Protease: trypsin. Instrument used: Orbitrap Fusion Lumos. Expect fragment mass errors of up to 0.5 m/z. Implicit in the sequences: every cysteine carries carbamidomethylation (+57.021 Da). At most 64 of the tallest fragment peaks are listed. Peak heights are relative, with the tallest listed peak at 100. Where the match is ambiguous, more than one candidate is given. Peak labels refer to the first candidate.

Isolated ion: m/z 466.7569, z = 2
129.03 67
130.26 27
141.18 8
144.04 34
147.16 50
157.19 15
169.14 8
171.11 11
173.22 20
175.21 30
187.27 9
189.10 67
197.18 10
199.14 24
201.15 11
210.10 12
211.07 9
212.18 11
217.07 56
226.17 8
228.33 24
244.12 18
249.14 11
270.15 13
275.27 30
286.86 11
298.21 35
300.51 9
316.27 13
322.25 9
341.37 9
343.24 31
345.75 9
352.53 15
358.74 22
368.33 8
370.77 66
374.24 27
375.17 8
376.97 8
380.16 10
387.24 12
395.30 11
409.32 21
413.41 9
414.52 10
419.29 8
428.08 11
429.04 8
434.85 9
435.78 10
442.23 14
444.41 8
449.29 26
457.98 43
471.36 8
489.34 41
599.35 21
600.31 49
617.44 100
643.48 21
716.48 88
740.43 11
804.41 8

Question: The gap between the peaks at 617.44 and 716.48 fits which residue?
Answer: Gap 99.04: valine (V), residue mass 99.07.

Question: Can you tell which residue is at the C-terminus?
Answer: The residue is lysine (K).

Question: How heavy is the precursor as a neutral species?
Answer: Result 931.499 Da; calc: (m/z − 1.00728) × 2.

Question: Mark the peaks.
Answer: 147.16 [y1 +K]; 275.27 [y2 +K]; 374.24 [y3 +V]; 489.34 [y4 +D]; 617.44 [y5 +Q]; 716.48 [y6 +V]; 358.74 [y6²⁺]; 409.32 [y7²⁺ +T]; 217.07 [b2 +DT]; 316.27 [b3 +V]; 471.36 [y4-H2O]; 599.35 [y5-H2O]; 199.14 [b2-H2O]; 298.21 [b3-H2O]; 189.10 [a2]; 457.98 [precursor-H2O²⁺]; 375.17 [y3 isotope]

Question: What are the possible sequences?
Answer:
1) DTVQDVKK (firm)

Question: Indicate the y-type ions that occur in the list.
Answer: y1, y2, y3, y4, y5, y6 and y7.

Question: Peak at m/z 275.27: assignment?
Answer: The peak at m/z 275.27 is the ion y2, which here means the last 2 residues (KK), charge 1+.

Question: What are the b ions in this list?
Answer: b2 and b3.